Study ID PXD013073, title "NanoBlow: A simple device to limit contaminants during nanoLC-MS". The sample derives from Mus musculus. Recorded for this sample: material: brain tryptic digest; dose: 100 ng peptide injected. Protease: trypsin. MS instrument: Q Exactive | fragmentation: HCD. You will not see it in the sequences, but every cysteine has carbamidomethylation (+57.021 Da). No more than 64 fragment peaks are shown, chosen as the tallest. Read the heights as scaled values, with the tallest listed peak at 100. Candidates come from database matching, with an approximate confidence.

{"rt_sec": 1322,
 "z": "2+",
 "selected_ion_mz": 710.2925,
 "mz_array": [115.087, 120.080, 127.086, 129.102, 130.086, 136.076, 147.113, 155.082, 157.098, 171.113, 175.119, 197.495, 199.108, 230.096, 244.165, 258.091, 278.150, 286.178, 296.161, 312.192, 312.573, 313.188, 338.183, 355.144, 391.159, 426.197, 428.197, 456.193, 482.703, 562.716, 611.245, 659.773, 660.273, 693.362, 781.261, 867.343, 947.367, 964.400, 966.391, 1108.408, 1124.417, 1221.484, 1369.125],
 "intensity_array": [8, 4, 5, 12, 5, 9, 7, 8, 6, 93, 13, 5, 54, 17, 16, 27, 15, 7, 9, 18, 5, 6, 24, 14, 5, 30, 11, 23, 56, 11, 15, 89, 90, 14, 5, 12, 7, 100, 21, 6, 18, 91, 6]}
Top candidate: TPPCPPSCSCTR - confident, 99%
Modifications: only the fixed ones
Chemical formula: C55H90N18O20S3
Mass error: -2.6 ppm
Share of listed intensity explained: 79%
Bonds covered: 6 of 11
Protein: Leucine-rich repeat LGI family member 3 (Lgi3, Q8K406)
Neutral mass: 1418.570 Da
Order not fixed by the main ion series: P6-T11
Interpreted peaks: y1 at 175.119; y7 at 867.343; y8 at 964.400; y8^2+ at 482.703; y9 at 1124.417; y9^2+ at 562.716; y10 at 1221.484; y10^2+ at 611.245; y11^2+ at 659.773; b2 at 199.108; b3 at 296.161; b4 at 456.193; y8-NH3 at 947.367; b3-H2O at 278.150; b9-H2O at 966.391; a2 at 171.113; a4 at 428.197; int(PC-CO) at 230.096; int(PC) at 258.091; int(PPC) at 355.144; y11^2+ M+1 at 660.273